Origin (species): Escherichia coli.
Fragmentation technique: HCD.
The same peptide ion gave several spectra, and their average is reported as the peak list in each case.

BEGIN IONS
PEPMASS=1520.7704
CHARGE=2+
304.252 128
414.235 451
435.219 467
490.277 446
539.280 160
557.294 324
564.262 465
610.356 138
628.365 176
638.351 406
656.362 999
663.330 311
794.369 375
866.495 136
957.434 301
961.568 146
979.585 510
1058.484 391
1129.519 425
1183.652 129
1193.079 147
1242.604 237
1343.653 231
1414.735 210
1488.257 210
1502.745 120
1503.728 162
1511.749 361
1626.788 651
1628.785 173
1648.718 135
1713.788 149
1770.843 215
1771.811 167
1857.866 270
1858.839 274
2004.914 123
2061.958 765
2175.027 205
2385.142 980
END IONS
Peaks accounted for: 435.22 [y(5)]; 564.26 [y(6)]; 663.33 [y(7)]; 794.37 [y(8)]; 957.43 [y(9)]; 1058.48 [y(10)]; 1129.52 [y(11)]; 1242.60 [y(12)]; 1343.65 [y(13)]; 1626.79 [y(15)]; 1713.79 [y(16)]; 1770.84 [y(17)]; 1857.87 [y(18)]; 2004.91 [y(19)]; 2061.96 [y(20)]; 2175.03 [y(21)]; 2385.14 [y(23)]; 1193.08 [y(23)++]; 557.29 [b(5)]; 656.36 [b(6)]; 866.50 [b(8)]; 979.59 [b(9)]; 1414.74 [b(14)]; 539.28 [b(5)-H2O]; 638.35 [b(6)-H2O]; 961.57 [b(9)-H2O]; 628.37 [a(6)]; 1511.75 [prec-H2O++]; 414.24 [internal KGEV]; 1858.84 [y(18) M+1]
Peptide: ELKGEVPLIGFSGSPWTLATYMVEGGSSK 99%
Calculated monoisotopic mass: 3039.5263 Da
Matched intensity: 86%
Cleavages seen: 18 of 28
Source protein: Uroporphyrinogen decarboxylase (hemE, P29680)
Species: Escherichia coli